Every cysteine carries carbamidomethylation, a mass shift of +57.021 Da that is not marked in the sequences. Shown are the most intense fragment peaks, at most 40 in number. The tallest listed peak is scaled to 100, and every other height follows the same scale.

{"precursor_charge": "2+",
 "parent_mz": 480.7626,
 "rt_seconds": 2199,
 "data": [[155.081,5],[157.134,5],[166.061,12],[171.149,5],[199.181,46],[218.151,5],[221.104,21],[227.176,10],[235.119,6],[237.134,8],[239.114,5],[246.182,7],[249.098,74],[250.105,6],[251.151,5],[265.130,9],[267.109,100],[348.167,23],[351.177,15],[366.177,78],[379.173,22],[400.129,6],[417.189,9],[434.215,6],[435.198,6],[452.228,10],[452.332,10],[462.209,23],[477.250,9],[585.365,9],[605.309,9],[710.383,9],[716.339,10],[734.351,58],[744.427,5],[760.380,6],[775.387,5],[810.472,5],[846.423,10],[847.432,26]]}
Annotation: 218.151 y2 +AK; 477.250 y4 +CV; 605.309 y5 +Q; 734.351 y6 +E; 847.432 y7 +I; 227.176 b2 +II; 716.339 y6-H2O; 199.181 a2
Candidate peptides:
1. IIEQCVAK | almost certain
Calculated mass: 959.5110 Da; Share of listed intensity explained: 25%; Bond coverage: 5 of 7; From protein: NADH-quinone oxidoreductase subunit C/D 1 (nuoC1, O66826); Protein positions: 484-491; Species: Aquifex aeolicus

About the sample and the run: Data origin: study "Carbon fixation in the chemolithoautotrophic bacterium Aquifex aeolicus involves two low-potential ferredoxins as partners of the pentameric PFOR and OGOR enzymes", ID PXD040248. Species sampled: Aquifex aeolicus. Experimental condition: strain: VF5; material: cells; medium: SME mineral medium with thiosulfate under H2/CO2; time: late exponential phase; extract: total protein extract (5% SDS), S-Trap digestion. enzyme=trypsin. Setup: Q Exactive, HCD.